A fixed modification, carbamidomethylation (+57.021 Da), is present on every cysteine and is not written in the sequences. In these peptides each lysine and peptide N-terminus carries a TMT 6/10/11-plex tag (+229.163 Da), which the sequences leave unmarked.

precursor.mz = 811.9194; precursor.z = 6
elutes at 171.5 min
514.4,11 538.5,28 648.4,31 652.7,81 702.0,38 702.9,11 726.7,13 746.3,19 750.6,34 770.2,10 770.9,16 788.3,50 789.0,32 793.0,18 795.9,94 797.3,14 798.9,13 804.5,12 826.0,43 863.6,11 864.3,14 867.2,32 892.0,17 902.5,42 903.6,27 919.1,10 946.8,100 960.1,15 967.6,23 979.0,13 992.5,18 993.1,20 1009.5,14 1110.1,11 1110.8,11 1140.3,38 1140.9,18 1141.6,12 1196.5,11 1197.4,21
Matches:
1. GSYMEVEDNRS[Phospho]QVETEDLILKPGVVHVIDIDRGEEK [weak]
2. GS[Phospho]YMEVEDNRSQVETEDLILKPGVVHVIDIDRGEEK [very weak]
3. GSYMEVEDNRSQVET[Phospho]EDLILKPGVVHVIDIDRGEEK [very weak]
4. GSY[Phospho]MEVEDNRSQVETEDLILKPGVVHVIDIDRGEEK [very weak]
The site of the modification is ambiguous.
Source protein: Aquaporin-4 (Aqp4, P55088)
Protein positions: 275-310
Measured neutral mass: 4865.473 Da
Annotation for the leading candidate: 538.5 -> y7^2, 702.0 -> y10^2, 946.8 -> y15^2, 826.0 -> y18^3, 797.3 -> b5, 967.6 -> b14^2, 1196.5 -> b18^2, 1110.1 -> b25^3, 804.5 -> b12-H3PO4^2, 992.5 -> b21^3 or b22-H3PO4^3, 1140.3 -> b17^2 or b8, 795.9 -> parent-H3PO4^6

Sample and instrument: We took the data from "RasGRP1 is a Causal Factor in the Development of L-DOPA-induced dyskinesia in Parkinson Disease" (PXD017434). The sample was sourced from Mus musculus. Conditions of this sample: material: striatum; treatment: L-DOPA; extract: phosphopeptide enrichment (Fe-NTA). Proteins were digested with trypsin. These are CID spectra acquired on Orbitrap Fusion. Expect fragment mass errors of up to 0.5 m/z.